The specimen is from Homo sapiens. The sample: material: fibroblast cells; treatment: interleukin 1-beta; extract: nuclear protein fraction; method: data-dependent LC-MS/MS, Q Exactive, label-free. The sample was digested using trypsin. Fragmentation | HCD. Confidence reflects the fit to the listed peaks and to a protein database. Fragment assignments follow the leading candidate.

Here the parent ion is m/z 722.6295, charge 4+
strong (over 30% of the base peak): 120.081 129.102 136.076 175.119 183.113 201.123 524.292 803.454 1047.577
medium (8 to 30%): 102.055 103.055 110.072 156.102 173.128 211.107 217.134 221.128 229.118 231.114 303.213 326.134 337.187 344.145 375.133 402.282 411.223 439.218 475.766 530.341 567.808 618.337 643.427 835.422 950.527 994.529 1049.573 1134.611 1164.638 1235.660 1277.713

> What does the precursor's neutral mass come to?
2886.489 Da, obtained as 4 × (m/z − 1.00728).

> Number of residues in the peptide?
A total of 24 residues.

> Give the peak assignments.
175.119 = y1 | 303.213 = y2 | 402.282 = y3 | 530.341 = y4 | 643.427 = y5 | 803.454 = y6 | 950.527 = y7 | 475.766 = y7^2 | 1134.611 = y9 | 567.808 = y9^2 | 1235.660 = y10 | 618.337 = y10^2 | 229.118 = b2 | 344.145 = b3 | 1047.577 = b9 | 524.292 = b9^2 | 211.107 = b2-H2O | 326.134 = b3-H2O | 439.218 = b4-H2O | 102.055 = a1 | 201.123 = a2 | 120.081 = imm. F | 136.076 = imm. Y

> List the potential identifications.
EVDIYTVKVEDLTFTSPFC(cam)LQVKR, probability 0.99

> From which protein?
Protein arginine N-methyltransferase 1 (PRMT1, Q99873), residues 254 to 277.

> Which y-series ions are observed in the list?
y1, y2, y3, y4, y5, y6, y7, y9 and y10.

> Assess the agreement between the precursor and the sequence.
Theoretical m/z 722.6282; mass error +1.8 ppm.

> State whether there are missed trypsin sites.
The enzyme failed to cut after K8 and K23, giving a count of 2.